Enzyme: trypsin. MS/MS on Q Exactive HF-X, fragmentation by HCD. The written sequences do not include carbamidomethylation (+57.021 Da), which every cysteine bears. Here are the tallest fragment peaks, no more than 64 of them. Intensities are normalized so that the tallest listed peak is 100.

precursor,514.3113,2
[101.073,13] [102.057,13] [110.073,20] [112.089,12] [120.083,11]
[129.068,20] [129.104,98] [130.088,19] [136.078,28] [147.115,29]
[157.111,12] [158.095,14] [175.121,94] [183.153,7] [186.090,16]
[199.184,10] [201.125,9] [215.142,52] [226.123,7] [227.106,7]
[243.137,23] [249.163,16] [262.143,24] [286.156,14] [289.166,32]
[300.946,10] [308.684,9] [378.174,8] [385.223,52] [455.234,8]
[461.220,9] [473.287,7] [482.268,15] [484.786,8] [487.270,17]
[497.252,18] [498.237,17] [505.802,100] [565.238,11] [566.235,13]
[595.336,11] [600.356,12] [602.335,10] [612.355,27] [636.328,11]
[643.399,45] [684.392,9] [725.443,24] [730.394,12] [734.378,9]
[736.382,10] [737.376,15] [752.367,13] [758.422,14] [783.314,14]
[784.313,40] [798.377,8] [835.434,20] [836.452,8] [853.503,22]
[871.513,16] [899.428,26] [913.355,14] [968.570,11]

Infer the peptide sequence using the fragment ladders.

Converting the precursor at m/z 514.3113 (2+) to neutral mass gives 1026.608 Da.

y ladder, read from the C-terminal end, beginning with water plus a proton (19.018):
y1 175.121: +156.103 = R
y ion 643.399: +468.278 = a stretch that the mass alone does not identify
y ion 758.422: +115.023 = D
y ion 871.513: +113.091 = L/I
From the last y ion to the whole peptide (MH+): 156.10 = R

b ions, from the N-terminus, starting at a proton (1.007):
b ion 385.223: +384.216 = a stretch that the mass alone does not identify
b ion 612.355: +227.132 = possibly A + R, or L/I + N, or Q + V
b ion 725.443: +113.088 = L/I
b ion 853.503: +128.060 = Q
Interval from the last b ion to the full peptide (MH+ less H2O): 156.10 = R

These steps get as far as RLD<gap 227.132>LQR, leaving the gaps open. Mass does not tell L from I, so L stands for either.

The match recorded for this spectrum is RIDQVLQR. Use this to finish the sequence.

Gap 227.132 -> QV (227.127)
The whole peptide comes to 1026.593 Da, against 1026.608 measured.

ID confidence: firm
Identified fragments: y1 (175.121), y5 (643.399), y6 (758.422), y7 (871.513), b3 (385.223), b5 (612.355), b6 (725.443), b7 (853.503), y1-H2O (157.111), y1-NH3 (158.095), y2-NH3 (286.156), precursor-NH3 2+ (505.802), imm Q (101.073), imm R-NH3 (112.089)
Likely also present: RLNAGTAQQELNAR, 3+, precursor 514.62. Ions: y4 (473.287), y5 (602.335), b7 (684.392), y6 (730.394)